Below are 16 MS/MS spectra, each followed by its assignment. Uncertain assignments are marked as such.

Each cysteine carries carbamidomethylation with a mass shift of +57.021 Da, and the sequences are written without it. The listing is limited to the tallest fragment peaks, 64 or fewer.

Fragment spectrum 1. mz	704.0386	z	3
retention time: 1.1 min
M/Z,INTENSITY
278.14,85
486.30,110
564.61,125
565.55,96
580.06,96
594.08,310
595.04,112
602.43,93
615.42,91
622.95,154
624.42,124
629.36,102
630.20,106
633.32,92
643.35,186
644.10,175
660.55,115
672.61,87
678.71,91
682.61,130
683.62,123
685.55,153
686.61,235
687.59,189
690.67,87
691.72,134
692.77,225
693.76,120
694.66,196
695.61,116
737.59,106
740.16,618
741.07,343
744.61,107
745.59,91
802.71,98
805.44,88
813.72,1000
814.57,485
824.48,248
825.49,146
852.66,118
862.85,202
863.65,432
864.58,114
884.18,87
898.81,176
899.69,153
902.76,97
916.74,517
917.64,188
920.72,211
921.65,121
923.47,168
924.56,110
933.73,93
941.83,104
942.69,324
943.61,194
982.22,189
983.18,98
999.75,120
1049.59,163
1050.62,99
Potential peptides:
1. LRPGAELLAGAHVGN[Deamidated]FVEMK: 50%
2. LRPGAELLAGAHVGNFVEMK via the M+1 peak: 20%
3. anything else: 30%
A deamidated peptide is hard to tell from a heavier isotope of the unmodified one.
Fragment ions (best match):
| m/z | ion |
|---|---|
| 278.14 | y2 |
| 594.08 | b12^2 |
| 624.42 | b6 |
| 643.35 | b13^2 |
| 737.59 | b7 |
| 852.66 | b17^2 |
| 863.65 | y17-H2O^2 |
| 916.74 | b18^2 |
| 1049.59 | b11 |
| 1050.62 | b11+i |

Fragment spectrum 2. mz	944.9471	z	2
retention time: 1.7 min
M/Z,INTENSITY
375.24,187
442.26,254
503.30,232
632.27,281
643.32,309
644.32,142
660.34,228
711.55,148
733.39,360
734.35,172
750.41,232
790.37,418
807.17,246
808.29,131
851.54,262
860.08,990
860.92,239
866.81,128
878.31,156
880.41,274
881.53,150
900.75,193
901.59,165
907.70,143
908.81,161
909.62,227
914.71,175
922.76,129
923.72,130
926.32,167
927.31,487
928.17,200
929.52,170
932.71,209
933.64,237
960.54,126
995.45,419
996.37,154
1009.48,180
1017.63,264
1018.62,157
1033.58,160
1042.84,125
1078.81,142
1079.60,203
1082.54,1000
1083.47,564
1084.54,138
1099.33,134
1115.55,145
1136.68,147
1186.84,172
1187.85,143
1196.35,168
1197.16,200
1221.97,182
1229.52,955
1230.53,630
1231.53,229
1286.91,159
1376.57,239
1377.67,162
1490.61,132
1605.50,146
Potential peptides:
1. AVLDNFFSDFTQ[Deamidated]QLDK: 80%
2. AVLDNFFSDFTQQ[Deamidated]LDK: 15%
Too few site-determining ions to place the modification firmly.
Fragment ions (best match):
| m/z | ion |
|---|---|
| 375.24 | y3 |
| 503.30 | y4 |
| 632.27 | y5 |
| 643.32 | b6-NH3 |
| 644.32 | b6-NH3+i |
| 660.34 | b6 |
| 733.39 | y6 |
| 734.35 | y6+i |
| 790.37 | b7-NH3 |
| 860.08 | y14^2 |
| 880.41 | y7 |
| 881.53 | y7+i |
| 909.62 | y15^2 |
| 995.45 | y8 |
| 996.37 | y8+i |
| 1009.48 | b9 |
| 1082.54 | y9 |
| 1083.47 | y9+i |
| 1229.52 | y10 |
| 1230.53 | y10+i |
| 1376.57 | y11 |
| 1377.67 | y11+i |
| 1490.61 | y12 |

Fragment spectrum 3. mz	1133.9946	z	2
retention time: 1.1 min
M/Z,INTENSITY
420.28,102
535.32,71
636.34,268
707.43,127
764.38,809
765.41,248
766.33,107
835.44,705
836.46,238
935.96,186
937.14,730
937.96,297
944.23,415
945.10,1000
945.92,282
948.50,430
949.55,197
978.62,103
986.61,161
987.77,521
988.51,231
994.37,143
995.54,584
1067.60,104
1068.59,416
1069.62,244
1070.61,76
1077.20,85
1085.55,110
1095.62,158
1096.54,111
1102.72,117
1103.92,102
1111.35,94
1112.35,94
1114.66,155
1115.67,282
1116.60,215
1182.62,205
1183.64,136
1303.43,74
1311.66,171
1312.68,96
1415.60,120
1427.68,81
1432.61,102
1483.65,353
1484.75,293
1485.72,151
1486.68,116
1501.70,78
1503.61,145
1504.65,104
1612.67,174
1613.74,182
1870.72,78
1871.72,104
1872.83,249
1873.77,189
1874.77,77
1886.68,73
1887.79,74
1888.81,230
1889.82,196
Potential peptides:
1. NYTP[Oxidation]YEGDESFLAGATDATTK: 70%
2. anything else: 30%
Fragment ions:
| m/z | ion |
|---|---|
| 420.28 | y4 |
| 535.32 | y5 |
| 636.34 | y6 |
| 707.43 | y7 |
| 764.38 | y8 |
| 765.41 | y8+i |
| 835.44 | y9 |
| 836.46 | y9+i |
| 935.96 | y18-H2O^2 |
| 945.10 | y18^2 |
| 948.50 | y10 |
| 949.55 | y10+i |
| 986.61 | y19-H2O^2 |
| 995.54 | y19^2 |
| 1077.20 | y20^2 |
| 1085.55 | b9 |
| 1095.62 | y11 |
| 1096.54 | y11+i |
| 1182.62 | y12 |
| 1183.64 | y12+i |
| 1311.66 | y13 |
| 1312.68 | y13+i |
| 1415.60 | b12-NH3 |
| 1432.61 | b12 |
| 1483.65 | y15 |
| 1484.75 | y15+i |
| 1503.61 | b13 |
| 1504.65 | b13+i |
| 1612.67 | y16 |
| 1613.74 | y16+i |
| 1870.72 | y18-H2O |
| 1871.72 | y18-NH3 |
| 1888.81 | y18 |
| 1889.82 | y18+i |

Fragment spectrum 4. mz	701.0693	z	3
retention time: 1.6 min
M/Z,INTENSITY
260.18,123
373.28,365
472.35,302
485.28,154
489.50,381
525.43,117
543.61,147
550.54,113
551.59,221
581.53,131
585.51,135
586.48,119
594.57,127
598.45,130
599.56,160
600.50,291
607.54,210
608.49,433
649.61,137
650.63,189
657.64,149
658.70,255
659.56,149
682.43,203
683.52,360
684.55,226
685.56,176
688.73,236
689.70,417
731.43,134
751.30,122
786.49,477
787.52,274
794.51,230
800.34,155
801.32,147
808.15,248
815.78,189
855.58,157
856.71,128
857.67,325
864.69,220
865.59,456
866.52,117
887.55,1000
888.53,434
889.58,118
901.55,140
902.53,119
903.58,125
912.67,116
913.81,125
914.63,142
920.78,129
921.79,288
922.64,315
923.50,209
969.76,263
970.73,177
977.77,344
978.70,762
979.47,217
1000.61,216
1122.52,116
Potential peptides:
1. LNQEPIIEYLTSNIVLLK via the M+1 peak: 99%
Fragment ions:
| m/z | ion |
|---|---|
| 260.18 | y2 |
| 373.28 | y3 |
| 472.35 | y4 |
| 485.28 | b4 |
| 585.51 | y5 |
| 598.45 | b10-H2O^2 |
| 607.54 | b10^2 |
| 682.43 | y6-NH3 |
| 786.49 | y7 |
| 787.52 | y7+i |
| 855.58 | b15-H2O^2 |
| 887.55 | y8 |
| 888.53 | y8+i |
| 977.77 | b17^2 |
| 1000.61 | y9 |

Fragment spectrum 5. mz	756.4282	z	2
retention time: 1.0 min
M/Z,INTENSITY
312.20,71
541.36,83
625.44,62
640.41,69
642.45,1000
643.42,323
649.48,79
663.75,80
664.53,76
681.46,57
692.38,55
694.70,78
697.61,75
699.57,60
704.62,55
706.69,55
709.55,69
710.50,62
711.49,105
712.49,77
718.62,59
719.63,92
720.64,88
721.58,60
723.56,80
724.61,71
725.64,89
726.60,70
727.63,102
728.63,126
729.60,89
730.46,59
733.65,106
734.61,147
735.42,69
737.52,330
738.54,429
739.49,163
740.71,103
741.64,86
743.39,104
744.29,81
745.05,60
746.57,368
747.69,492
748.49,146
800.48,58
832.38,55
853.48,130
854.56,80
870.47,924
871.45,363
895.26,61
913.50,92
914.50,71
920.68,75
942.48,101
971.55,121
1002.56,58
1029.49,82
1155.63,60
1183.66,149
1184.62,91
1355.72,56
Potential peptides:
1. RLAAETIDISLPGR: 75%
2. anything else: 25%
Fragment ions:
| m/z | ion |
|---|---|
| 312.20 | y3-NH3 |
| 541.36 | b5 |
| 642.45 | y6 or b6 |
| 737.52 | b7-H2O |
| 747.69 | prec-H2O^2 |
| 853.48 | b8-NH3 or y8-NH3 |
| 870.47 | y8 |
| 871.45 | y8+i |
| 971.55 | y9 |
| 1155.63 | a11 |
| 1183.66 | b11 |
| 1184.62 | b11+i |
| 1355.72 | y13 |

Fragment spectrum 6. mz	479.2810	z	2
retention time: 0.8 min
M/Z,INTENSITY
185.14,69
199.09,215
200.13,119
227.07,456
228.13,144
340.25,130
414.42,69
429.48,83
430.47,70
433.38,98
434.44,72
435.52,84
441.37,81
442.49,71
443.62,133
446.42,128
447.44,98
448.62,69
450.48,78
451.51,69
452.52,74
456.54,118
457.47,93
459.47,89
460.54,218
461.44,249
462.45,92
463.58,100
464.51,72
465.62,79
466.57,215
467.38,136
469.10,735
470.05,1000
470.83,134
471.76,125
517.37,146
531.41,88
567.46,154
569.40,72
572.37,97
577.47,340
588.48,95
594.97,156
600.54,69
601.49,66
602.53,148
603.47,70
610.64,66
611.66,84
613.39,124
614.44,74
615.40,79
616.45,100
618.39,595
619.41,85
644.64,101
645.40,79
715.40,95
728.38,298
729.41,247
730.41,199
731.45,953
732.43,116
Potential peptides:
1. [Delta:H(2)C(2)]-AEITASLVK: 75%
2. anything else: 25%
Fragment ions:
| m/z | ion |
|---|---|
| 199.09 | a2 |
| 227.07 | b2 |
| 340.25 | b3 |
| 446.42 | y4 |
| 470.05 | prec-H2O^2 |
| 517.37 | y5 |
| 600.54 | y6-H2O |
| 618.39 | y6 |
| 619.41 | y6+i |
| 731.45 | y7 |
| 732.43 | y7+i |

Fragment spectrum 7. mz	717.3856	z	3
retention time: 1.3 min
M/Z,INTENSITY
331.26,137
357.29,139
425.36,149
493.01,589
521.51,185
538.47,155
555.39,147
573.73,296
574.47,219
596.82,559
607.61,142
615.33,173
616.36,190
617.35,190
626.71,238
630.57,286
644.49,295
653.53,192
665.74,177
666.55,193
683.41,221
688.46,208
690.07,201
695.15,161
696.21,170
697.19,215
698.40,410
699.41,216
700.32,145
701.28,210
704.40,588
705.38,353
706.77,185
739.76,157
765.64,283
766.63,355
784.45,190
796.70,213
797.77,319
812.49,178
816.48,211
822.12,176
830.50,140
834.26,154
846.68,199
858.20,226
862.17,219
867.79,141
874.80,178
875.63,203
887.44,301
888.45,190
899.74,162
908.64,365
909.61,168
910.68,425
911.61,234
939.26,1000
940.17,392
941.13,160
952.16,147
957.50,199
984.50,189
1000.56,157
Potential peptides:
1. GGVIDITTSIPDPVAPAEGIAR via the M+1 peak: 75%
2. anything else: 25%
Fragment ions:
| m/z | ion |
|---|---|
| 555.39 | b6 |
| 596.82 | y12^2 |
| 616.36 | y6 |
| 653.53 | y13^2 |
| 683.41 | b14^2 |
| 697.19 | y14^2 |
| 784.45 | y8 |
| 797.77 | y16^2 |
| 867.79 | b18^2 |
| 957.50 | b10 |

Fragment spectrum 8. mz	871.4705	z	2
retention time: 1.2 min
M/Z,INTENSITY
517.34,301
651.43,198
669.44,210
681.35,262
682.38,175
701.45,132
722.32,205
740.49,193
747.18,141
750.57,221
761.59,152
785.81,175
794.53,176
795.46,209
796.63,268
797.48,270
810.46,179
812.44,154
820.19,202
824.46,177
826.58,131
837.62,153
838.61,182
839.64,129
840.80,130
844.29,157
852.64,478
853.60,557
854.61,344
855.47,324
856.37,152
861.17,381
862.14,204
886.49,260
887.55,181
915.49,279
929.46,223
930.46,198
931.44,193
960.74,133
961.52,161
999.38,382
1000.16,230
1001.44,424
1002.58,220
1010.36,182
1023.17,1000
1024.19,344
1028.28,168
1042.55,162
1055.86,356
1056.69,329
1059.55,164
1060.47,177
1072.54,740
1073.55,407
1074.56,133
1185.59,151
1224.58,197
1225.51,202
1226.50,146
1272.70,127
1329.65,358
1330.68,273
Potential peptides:
1. GIAGIGSLADGQAILAGEK via the M+1 peak: 99%
Fragment ions:
| m/z | ion |
|---|---|
| 517.34 | y5 |
| 651.43 | b8-H2O |
| 669.44 | b8 |
| 701.45 | y7 |
| 722.32 | b9-H2O or y15^2 |
| 740.49 | b9 |
| 750.57 | y16^2 |
| 812.44 | y8-NH3 |
| 886.49 | y9 |
| 887.55 | y9+i |
| 1001.44 | y10 |
| 1002.58 | y10+i |
| 1072.54 | y11 |
| 1073.55 | y11+i |
| 1185.59 | y12 |
| 1224.58 | b14 |
| 1272.70 | y13 |
| 1329.65 | y14 |
| 1330.68 | y14+i |

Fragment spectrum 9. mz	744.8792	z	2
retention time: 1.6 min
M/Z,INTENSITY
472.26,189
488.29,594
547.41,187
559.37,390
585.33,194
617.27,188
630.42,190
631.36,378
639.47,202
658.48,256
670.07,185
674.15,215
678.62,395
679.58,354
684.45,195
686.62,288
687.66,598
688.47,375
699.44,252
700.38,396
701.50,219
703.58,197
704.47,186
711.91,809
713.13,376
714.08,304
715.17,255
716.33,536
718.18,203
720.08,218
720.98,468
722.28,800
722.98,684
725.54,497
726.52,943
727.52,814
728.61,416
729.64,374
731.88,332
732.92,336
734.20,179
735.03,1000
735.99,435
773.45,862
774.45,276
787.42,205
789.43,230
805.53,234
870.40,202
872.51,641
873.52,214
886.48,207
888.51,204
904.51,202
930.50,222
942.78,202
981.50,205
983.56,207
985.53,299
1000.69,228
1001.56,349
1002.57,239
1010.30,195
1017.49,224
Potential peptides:
1. NPM[Dioxidation]ELVDVADLLK: 85%
2. anything else: 15%
Fragment ions:
| m/z | ion |
|---|---|
| 488.29 | y4 |
| 559.37 | y5 |
| 617.27 | b5 |
| 639.47 | y11^2 |
| 658.48 | y6 |
| 716.33 | b6 |
| 773.45 | y7 |
| 774.45 | y7+i |
| 872.51 | y8 |
| 873.52 | y8+i |
| 930.50 | b8 |
| 985.53 | y9 |
| 1001.56 | b9 |
| 1002.57 | b9+i |

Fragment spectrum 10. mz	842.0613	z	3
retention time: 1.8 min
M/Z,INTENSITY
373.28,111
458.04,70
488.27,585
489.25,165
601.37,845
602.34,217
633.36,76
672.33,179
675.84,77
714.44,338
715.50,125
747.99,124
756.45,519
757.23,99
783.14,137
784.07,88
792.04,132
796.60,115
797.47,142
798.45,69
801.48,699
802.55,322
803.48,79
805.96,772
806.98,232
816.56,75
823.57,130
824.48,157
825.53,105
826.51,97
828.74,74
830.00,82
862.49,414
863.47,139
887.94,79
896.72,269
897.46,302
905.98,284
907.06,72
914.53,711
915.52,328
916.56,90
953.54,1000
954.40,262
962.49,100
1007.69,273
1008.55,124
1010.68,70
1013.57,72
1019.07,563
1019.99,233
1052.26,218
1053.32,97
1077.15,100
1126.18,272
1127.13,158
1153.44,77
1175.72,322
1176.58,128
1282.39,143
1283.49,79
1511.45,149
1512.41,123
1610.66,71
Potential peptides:
1. CDN[Ammonia-loss]LQHWDTENDVLSLLDVVR: 60%
2. CDNLQ[Ammonia-loss]HWDTENDVLSLLDVVR: 5%
3. anything else: 35%
Too few site-determining ions to place the modification firmly.
Fragment ions (best match):
| m/z | ion |
|---|---|
| 373.28 | y3 |
| 488.27 | y4 |
| 489.25 | y4+i |
| 601.37 | y5 |
| 602.34 | y5+i |
| 714.44 | y6 |
| 715.50 | y6+i |
| 756.45 | b12^2 |
| 801.48 | y7 |
| 802.55 | y7+i |
| 805.96 | b13^2 |
| 862.49 | b14^2 |
| 887.94 | y15^2 |
| 905.98 | b15^2 |
| 914.53 | y8 |
| 915.52 | y8+i |
| 953.54 | b16-H2O^2 |
| 962.49 | b16^2 |
| 1013.57 | y9 |
| 1019.07 | b17^2 |
| 1052.26 | b8 |
| 1053.32 | b8+i |
| 1126.18 | b19^2 |
| 1153.44 | b9 |
| 1175.72 | b20^2 |
| 1282.39 | b10 |
| 1283.49 | b10+i |
| 1511.45 | b12 |
| 1512.41 | b12+i |
| 1610.66 | b13 |

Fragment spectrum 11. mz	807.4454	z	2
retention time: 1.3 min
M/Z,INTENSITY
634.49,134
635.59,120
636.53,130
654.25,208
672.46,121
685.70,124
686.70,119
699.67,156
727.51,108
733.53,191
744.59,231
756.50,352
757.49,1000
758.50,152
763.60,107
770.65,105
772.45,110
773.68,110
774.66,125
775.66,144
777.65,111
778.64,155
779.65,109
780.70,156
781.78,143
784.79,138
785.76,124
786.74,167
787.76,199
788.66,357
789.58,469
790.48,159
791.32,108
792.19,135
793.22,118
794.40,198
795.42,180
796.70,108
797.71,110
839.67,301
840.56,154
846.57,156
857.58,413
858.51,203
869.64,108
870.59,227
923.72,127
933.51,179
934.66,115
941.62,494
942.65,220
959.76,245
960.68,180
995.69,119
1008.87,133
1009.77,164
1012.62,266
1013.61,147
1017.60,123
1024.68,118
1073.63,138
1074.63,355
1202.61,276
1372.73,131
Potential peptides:
1. IQGIGAGFIPGN[Deamidated]LDLK: 80%
2. anything else: 20%
Fragment ions:
| m/z | ion |
|---|---|
| 757.49 | y7 |
| 758.50 | y7+i |
| 857.58 | b9 |
| 858.51 | b9+i |
| 870.59 | y8 |
| 1017.60 | y9 |
| 1074.63 | y10 |
| 1202.61 | y12 |
| 1372.73 | y14 |

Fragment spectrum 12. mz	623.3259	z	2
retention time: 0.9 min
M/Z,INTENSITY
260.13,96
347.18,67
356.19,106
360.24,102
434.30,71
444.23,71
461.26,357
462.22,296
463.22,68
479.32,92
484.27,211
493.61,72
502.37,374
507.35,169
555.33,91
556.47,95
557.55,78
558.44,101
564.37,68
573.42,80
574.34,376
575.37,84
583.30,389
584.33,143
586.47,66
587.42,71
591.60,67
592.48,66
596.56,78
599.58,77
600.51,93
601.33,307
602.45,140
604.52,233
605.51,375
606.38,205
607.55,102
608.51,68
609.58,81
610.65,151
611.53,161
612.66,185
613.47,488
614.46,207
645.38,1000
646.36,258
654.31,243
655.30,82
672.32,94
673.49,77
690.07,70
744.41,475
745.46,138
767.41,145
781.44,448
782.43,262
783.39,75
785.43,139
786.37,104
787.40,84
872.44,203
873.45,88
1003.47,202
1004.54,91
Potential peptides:
1. EIMQVALNQ[Deamidated]AK: 85%
2. EIMQVALN[Deamidated]QAK: 10%
Too few site-determining ions to place the modification firmly.
Fragment ions (best match):
| m/z | ion |
|---|---|
| 347.18 | y3 |
| 356.19 | b3-H2O |
| 444.23 | y4-NH3 |
| 461.26 | y4 |
| 484.27 | b4-H2O |
| 502.37 | y9^2 or b4 |
| 573.42 | a5 |
| 574.34 | y5 |
| 575.37 | y5+i |
| 583.30 | b5-H2O |
| 601.33 | b5 |
| 602.45 | b5+i |
| 645.38 | y6 |
| 646.36 | y6+i |
| 654.31 | b6-H2O |
| 672.32 | b6 |
| 744.41 | y7 |
| 745.46 | y7+i |
| 767.41 | b7-H2O |
| 785.43 | b7 |
| 872.44 | y8 |
| 873.45 | y8+i |
| 1003.47 | y9 |
| 1004.54 | y9+i |

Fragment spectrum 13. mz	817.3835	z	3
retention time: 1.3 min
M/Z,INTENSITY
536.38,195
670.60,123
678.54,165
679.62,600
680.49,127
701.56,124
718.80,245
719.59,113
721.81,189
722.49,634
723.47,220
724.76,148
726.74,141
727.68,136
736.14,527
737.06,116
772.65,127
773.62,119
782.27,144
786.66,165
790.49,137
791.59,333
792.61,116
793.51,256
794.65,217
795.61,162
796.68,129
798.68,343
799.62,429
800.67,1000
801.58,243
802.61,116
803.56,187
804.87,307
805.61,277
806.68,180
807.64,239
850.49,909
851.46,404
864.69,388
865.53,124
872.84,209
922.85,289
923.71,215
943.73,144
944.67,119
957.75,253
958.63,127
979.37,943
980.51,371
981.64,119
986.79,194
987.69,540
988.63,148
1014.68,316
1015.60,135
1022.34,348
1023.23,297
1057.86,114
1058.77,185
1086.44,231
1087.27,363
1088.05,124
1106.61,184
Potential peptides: no peptide assigned

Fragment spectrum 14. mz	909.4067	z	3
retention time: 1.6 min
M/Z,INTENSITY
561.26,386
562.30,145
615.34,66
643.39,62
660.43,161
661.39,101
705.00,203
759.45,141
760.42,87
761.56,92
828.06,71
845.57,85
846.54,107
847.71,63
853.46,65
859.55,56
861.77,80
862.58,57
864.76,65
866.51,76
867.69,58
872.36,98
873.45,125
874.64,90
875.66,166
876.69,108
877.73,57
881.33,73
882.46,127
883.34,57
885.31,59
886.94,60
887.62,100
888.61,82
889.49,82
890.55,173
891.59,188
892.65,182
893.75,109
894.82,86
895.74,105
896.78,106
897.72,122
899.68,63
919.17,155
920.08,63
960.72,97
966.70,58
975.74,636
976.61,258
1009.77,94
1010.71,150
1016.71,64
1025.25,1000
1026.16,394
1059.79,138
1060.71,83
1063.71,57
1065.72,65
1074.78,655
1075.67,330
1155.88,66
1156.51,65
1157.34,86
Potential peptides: no peptide assigned

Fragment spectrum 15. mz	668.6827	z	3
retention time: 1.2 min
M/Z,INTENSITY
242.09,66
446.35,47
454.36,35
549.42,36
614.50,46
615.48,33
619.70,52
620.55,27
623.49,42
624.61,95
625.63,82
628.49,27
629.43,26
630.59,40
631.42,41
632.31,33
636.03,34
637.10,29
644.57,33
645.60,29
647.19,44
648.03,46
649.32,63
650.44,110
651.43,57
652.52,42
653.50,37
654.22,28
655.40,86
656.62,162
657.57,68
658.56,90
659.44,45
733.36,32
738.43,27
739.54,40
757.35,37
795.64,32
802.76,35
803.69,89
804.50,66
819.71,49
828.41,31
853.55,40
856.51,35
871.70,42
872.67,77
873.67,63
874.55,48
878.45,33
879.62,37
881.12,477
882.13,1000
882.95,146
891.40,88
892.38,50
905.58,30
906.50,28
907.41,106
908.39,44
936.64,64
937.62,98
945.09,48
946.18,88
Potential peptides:
1. IQGVETELKVP[Oxidation]FNEAWK: 35%
2. IQGVETELKVPFNEAW[Oxidation]K: 35%
3. anything else: 30%
Too few site-determining ions to place the modification firmly.
Fragment ions (best match):
| m/z | ion |
|---|---|
| 242.09 | b2 |
| 624.61 | y10^2 |
| 647.19 | y5 |
| 757.35 | b7 |
| 803.69 | y13^2 |
| 882.13 | y15^2 |
| 907.41 | y7 |
| 908.39 | y7+i |
| 946.18 | y16^2 |

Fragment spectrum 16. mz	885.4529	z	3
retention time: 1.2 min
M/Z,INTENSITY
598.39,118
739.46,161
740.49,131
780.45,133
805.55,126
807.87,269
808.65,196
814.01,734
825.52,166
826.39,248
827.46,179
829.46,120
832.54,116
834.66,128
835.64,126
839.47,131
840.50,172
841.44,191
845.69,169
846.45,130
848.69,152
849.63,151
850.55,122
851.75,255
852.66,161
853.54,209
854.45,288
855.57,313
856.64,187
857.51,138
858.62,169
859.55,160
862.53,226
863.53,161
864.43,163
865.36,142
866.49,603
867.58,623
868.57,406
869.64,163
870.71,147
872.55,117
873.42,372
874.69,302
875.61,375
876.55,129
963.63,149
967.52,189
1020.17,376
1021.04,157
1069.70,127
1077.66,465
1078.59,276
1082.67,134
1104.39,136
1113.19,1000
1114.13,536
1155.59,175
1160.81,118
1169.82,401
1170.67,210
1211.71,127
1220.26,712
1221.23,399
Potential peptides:
1. TLTIADNGVGMNRDEVIDHLGTIAK via the M+1 peak: 30%
2. anything else: 70%
Fragment ions:
| m/z | ion |
|---|---|
| 739.46 | y7 |
| 814.01 | y23^3 |
| 854.45 | y8 |
| 967.52 | y9 |
| 1020.17 | y19^2 |
| 1077.66 | y20^2 |
| 1113.19 | y21^2 |
| 1169.82 | y22^2 |
| 1220.26 | y23^2 |

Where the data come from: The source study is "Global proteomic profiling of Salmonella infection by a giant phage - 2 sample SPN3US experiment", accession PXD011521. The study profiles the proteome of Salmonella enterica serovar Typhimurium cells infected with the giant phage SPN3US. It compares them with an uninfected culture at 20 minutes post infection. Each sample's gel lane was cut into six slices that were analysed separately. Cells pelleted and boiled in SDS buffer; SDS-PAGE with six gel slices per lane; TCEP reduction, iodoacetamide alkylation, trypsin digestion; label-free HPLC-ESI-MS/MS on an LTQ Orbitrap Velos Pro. Protease used: trypsin. Data acquired on LTQ Orbitrap Velos. Low-resolution MS/MS; allow 0.5 m/z on fragment masses.